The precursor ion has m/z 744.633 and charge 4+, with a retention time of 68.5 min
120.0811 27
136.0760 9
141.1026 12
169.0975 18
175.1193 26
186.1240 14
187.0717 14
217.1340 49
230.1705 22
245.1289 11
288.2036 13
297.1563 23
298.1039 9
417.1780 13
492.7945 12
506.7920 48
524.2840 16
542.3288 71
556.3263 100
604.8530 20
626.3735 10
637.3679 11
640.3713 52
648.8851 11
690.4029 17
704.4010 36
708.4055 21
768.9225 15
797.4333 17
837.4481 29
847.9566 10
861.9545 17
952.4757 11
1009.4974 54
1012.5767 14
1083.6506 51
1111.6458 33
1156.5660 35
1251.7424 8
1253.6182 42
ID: [TMT6plex]-SSRPALNGVPAQEGEPFGDEALTFTR
Confidence: very high
Could also be: nothing close
Mods: a TMT 6/10/11-plex tag on the N-terminus; Monoisotopic mass: 2974.4988 Da; Cleavages seen: 16 of 25; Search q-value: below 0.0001; Source protein: Staphylococcal nuclease domain-containing protein 1 (Tudor-SN, Q9W0S7); Position in protein: 573-598; Residues the ladder does not order: S1-G8, T23-T25
Peak identities: 556.3263 b9^2; 542.3288 b3-18; 1009.4974 y9; 640.3713 b11^2; 1083.6506 a9; 217.1340 int PF-28; 506.7920 b8^2; 1253.6182 y11; 704.4010 b12^2; 1156.5660 y10; 1111.6458 b9; 837.4481 y7; 120.0811 F immonium; 175.1193 y1; 297.1563 int PAQ; 230.1705 whole tag; 708.4055 y6; 604.8530 b10^2; 169.0975 int PA; 797.4333 b14^2; 861.9545 b15^2; 524.2840 y4; 768.9225 b13^2; 1012.5767 b8; 187.0717 int EG; 417.1780 int PFGD; 141.1026 int PA-28; 952.4757 y8; 637.3679 y5; 245.1289 int PF

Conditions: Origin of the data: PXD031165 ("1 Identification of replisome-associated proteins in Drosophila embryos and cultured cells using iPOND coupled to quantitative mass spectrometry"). This one is from Drosophila melanogaster. Sample conditions: extract: iPOND streptavidin pull-down of EdU-labelled nascent chromatin; multiplexed conditions: EdU pulse and thymidine chase replicates. Protein cleavage by trypsin. Fragmentation technique: HCD.